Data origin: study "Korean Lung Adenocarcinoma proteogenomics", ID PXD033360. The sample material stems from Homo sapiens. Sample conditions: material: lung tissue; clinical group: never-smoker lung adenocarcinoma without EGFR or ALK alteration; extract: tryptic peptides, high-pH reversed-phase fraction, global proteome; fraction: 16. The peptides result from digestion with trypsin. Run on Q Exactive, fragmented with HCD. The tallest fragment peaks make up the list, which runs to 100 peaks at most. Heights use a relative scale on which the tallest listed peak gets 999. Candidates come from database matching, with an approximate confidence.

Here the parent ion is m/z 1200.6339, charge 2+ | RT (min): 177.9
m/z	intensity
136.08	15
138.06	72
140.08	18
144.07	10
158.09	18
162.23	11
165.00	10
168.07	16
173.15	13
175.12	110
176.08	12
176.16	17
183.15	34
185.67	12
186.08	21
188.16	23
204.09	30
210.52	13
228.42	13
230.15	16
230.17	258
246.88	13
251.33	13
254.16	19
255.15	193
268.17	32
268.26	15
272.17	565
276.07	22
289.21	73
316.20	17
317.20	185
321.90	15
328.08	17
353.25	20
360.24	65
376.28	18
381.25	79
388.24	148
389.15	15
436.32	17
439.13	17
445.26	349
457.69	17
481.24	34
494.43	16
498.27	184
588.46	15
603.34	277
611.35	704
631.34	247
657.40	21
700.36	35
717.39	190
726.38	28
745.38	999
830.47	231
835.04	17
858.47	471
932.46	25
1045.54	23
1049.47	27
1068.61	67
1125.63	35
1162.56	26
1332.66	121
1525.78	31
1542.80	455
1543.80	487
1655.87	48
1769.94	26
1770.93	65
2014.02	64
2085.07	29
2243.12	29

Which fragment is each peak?
imm(Y) at 136.08; y1-NH3 at 158.09; y1 at 175.12; tag ion at 230.17; y2-H2O at 254.16; y2-NH3 at 255.15; internal-PIG at 268.17; y2 at 272.17; internal-C[Carbamidomethyl]D at 276.07; a1 at 289.21; b1 at 317.20; a2 at 360.24; internal-IPIG at 381.25; b2 at 388.24; internal-C[Carbamidomethyl]DL at 389.15; internal-YC[Carbamidomethyl]D at 439.13; b3 at 445.26; y4-NH3 at 481.24; y4 at 498.27; a4 at 603.34; y5 at 611.35; b4 at 631.34; internal-PIGLLY at 657.40; a5 at 717.39; y6 at 726.38; b5 at 745.38; a6 at 830.47; b6 at 858.47; y8 at 1049.47; b8 at 1068.61; b9 at 1125.63; y9 at 1162.56; y11 at 1332.66; y13-NH3 at 1525.78; y13 at 1542.80; y13 M+1 at 1543.80

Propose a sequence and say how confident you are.
[TMT6plex]-SAGWNIPIGLLYC[Carbamidomethyl]DLPEPR
How sure: confident, 99%
Could also be: none found

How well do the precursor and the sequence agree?
The calculated m/z equals 1200.6328; accordingly, the error equals +0.9 ppm.

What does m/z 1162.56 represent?
m/z 1162.56 is identified as y9, representing the last 9 residues (LYCDLPEPR), charge 1+.

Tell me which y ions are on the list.
y1, y2, y4, y5, y6, y8, y9, y11 and y13.

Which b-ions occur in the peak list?
b1, b2, b3, b4, b5, b6, b8 and b9.